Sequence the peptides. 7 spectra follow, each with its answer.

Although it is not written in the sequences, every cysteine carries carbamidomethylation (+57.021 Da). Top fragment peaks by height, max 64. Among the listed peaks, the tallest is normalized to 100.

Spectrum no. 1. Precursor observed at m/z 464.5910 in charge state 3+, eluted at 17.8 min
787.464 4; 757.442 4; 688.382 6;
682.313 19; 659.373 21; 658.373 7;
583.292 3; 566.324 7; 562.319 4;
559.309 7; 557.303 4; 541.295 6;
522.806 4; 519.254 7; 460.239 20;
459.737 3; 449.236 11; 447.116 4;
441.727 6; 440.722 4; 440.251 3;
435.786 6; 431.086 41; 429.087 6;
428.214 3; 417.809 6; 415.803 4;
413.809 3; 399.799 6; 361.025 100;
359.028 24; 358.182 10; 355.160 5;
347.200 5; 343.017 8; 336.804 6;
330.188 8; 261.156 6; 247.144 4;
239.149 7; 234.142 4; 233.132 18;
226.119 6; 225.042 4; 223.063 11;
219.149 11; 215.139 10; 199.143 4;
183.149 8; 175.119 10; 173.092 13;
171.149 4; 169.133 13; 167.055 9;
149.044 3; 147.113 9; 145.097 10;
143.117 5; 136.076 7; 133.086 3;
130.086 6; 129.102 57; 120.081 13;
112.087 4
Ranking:
  M(+15.99)ISSGIKPISTNK, probability 99%
Elemental formula: C59H106N16O20S
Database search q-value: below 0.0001
Stretches of unproven order: M1-I2, S4-I6, S10-T11
What each peak is:
129.10 y1-H2O+
130.09 y1-NH3+
147.11 y1+
173.09 y3-NH3++
233.13 a2+
261.16 y2+
330.19 y6++
428.21 b5-CH4SO+
449.24 y4+
522.81 y10++
541.30 b6-CH4SO+
557.30 b11-H2O++
562.32 y5+
566.32 y11++
659.37 y6+
787.46 y7+

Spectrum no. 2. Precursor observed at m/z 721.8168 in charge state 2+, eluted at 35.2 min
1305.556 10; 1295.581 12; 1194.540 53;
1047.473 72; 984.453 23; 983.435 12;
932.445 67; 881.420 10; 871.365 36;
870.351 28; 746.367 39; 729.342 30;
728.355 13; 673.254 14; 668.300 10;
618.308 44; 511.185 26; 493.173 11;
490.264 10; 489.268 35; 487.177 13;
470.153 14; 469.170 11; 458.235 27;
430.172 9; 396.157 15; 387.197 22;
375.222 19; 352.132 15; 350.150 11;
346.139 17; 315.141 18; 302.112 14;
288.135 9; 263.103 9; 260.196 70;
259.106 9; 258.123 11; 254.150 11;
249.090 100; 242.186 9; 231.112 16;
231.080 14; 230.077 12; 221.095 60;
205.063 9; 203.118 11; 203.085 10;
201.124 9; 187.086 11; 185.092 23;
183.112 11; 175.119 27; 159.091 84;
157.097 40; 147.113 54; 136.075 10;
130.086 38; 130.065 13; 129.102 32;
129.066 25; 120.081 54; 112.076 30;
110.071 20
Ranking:
  M(+15.99)TFDWQENDIK, probability 99%
Elemental formula: C63H91N15O22S
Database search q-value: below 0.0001
Stretches of unproven order: none
What each peak is:
120.08 Imm-F
129.10 y1-H2O+
130.09 y1-NH3+
147.11 y1+
159.09 Imm-W
185.09 b2-CH4SO+
221.10 a2+
230.08 int. ND
231.08 b2-H2O+
242.19 y2-H2O+
249.09 b2+
260.20 y2+
263.10 int. FD
302.11 int. DW
375.22 y3+
396.16 b3+
430.17 int. DWQ
487.18 int. QEND
489.27 y4+
493.17 b4-H2O+
511.19 b4+
618.31 y5+
728.36 y6-H2O+
729.34 y6-NH3+
746.37 y6+
932.45 y7+
1047.47 y8+
1194.54 y9+
1295.58 y10+

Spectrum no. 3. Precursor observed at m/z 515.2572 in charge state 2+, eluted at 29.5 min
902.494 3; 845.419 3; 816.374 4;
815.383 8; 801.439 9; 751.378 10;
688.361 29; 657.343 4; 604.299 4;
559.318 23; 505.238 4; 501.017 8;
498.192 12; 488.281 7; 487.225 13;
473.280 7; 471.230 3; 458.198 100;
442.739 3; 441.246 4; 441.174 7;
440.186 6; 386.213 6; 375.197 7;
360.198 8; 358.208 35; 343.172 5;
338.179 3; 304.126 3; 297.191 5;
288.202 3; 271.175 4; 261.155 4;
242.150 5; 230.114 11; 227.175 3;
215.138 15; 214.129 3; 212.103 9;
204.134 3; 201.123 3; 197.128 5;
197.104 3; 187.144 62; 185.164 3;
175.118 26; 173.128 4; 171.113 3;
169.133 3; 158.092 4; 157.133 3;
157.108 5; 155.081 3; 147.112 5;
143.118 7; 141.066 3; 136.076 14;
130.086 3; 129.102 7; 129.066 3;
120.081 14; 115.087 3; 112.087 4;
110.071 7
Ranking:
  TLFYM(+15.99)PGGK, probability 99%
Elemental formula: C48H72N10O13S
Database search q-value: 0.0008
Stretches of unproven order: T1-L2, F3-Y4
What each peak is:
120.08 Imm-F
129.10 y1-H2O+
130.09 y1-NH3+
136.08 Imm-Y
147.11 y1+
187.14 a2+
197.13 b2-H2O+
204.13 y2+
212.10 int. PGG
215.14 b2+
261.16 y3+
358.21 y4+
441.25 y5-CH4SO+
505.24 y5+
751.38 y7-CH4SO+
815.38 y7+

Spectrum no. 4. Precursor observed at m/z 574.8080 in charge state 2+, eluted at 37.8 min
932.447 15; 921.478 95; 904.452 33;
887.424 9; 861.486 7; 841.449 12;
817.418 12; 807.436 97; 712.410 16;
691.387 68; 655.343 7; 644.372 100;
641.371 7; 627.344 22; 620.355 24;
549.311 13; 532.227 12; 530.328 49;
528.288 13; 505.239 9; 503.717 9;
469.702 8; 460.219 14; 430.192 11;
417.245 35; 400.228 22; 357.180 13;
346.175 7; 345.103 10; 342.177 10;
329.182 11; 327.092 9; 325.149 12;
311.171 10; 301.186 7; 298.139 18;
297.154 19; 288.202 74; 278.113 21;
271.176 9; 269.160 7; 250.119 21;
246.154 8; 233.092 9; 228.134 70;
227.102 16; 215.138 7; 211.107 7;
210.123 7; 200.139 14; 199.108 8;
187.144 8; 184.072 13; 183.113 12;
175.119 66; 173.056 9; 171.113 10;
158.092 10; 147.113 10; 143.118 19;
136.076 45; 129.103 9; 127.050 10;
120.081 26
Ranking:
  GGLNYNLELR, probability 99%
Elemental formula: C50H81N15O16
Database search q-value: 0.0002
Stretches of unproven order: G1-L3
What each peak is:
136.08 Imm-Y
143.12 int. GL-CO
158.09 y1-NH3+
171.11 int. GL
175.12 y1+
200.14 a3+
210.12 b3-H2O+
228.13 b3+
250.12 int. NY-CO
271.18 y2-NH3+
278.11 int. NY
288.20 y2+
325.15 b4-NH3+
342.18 b4+
417.25 y3+
505.24 b5+
530.33 y4+
627.34 y5-NH3+
644.37 y5+
807.44 y6+
904.45 y7-NH3+
921.48 y7+

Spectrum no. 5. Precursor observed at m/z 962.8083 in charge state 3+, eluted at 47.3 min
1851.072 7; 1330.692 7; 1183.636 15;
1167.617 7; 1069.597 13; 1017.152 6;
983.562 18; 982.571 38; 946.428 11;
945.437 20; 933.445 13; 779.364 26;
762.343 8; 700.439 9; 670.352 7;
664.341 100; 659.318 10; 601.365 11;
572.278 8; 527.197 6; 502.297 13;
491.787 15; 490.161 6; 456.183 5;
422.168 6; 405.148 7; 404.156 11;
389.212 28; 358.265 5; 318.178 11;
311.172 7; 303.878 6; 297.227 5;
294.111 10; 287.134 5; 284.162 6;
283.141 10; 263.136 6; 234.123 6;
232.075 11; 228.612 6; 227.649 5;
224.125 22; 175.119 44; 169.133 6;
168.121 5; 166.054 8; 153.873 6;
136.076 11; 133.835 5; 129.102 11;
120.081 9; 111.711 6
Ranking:
  ACEESAQGQVVSPVNFNSPGQVVIAGNK, probability 90%
Elemental formula: C122H196N36O43S
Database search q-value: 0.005
Stretches of unproven order: A1-C2, S5-N15, P19-Q21, G26-K28
What each peak is:
120.08 Imm-F
129.10 y1-H2O+
232.08 b2+
283.14 int. PGQ
284.16 int. VSP
287.13 int. SAQ
311.17 int. PVN
318.18 y3+
389.21 y4+
490.16 b4+
491.79 y10++
502.30 y5+
572.28 int. PVNFN
601.37 y6+
659.32 int. PVNFNS
700.44 y7+
982.57 y10+
1069.60 y11+
1183.64 y12+
1330.69 y13+

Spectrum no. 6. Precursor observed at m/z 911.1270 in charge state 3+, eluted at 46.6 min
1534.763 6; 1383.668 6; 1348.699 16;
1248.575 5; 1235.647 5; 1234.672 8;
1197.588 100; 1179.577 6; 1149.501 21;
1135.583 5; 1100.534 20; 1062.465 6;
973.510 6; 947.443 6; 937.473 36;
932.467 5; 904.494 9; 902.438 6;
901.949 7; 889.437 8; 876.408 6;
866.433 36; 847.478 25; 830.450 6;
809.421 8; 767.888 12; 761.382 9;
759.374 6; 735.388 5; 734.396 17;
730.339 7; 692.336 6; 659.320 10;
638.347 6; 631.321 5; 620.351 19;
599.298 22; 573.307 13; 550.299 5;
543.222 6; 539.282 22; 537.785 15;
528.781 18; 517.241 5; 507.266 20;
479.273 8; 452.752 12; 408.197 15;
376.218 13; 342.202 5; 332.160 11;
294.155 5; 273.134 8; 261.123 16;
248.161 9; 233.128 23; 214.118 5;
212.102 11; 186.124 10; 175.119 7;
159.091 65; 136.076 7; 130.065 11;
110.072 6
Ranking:
  NVGHVINIGSTAANWPYAGGNVYGATK, probability 99%
Elemental formula: C122H183N35O37
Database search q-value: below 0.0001
Stretches of unproven order: N1-V2, G3-H4, S10-N14, G20-N21, G24-A25, T26-K27
What each peak is:
110.07 Imm-H
136.08 Imm-Y
159.09 Imm-W
186.12 a2+
214.12 b2+
233.13 int. PY-CO
248.16 y2+
261.12 int. PY
294.16 int. VGH
332.16 int. PYA
376.22 y4+
408.20 b4+
452.75 b9++
479.27 a5+
507.27 b5+
537.79 b11-H2O++
539.28 y5+
573.31 b12-H2O++
599.30 y12++
620.35 b6+
638.35 y6+
692.34 y13++
734.40 b7+
759.37 b15-NH3++
767.89 b15++
809.42 y8+
830.45 b8-NH3+
847.48 b8+
866.43 y9+
889.44 b17-NH3++
904.49 b9+
937.47 y10+
973.51 b10-H2O+
1100.53 y11+
1179.58 y12-H2O+
1197.59 y12+
1348.70 b14+
1383.67 y13+
1534.76 b15+

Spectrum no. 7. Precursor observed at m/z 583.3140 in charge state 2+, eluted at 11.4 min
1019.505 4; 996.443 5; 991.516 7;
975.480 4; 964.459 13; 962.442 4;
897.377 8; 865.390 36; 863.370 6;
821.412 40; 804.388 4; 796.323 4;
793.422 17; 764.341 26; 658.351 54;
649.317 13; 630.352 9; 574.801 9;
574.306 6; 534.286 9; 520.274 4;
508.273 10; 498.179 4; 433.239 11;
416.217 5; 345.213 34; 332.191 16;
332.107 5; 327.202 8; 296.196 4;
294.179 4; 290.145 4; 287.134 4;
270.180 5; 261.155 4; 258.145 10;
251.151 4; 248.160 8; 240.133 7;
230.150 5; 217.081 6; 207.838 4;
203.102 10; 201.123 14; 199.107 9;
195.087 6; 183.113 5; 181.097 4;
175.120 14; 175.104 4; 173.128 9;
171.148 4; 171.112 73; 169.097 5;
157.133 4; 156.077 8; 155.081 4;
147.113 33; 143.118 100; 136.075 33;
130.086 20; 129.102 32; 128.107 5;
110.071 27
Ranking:
  RTAVTEYPTK, probability 90%
Elemental formula: C51H84N14O17
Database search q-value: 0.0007
Stretches of unproven order: R1-E6
What each peak is:
129.10 y1-H2O+
130.09 y1-NH3+
136.08 Imm-Y
147.11 y1+
230.15 y2-H2O+
248.16 y2+
327.20 y3-H2O+
345.21 y3+
508.27 y4+
574.31 precursor-H2O++
574.80 precursor-NH3++
630.35 a6+
658.35 b6+
793.42 a7+
804.39 b7-NH3+
821.41 b7+
991.52 y9-H2O+
1019.51 b9+

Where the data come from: Cleavage enzyme: trypsin. Precursors were fragmented using HCD; instrument: Q Exactive.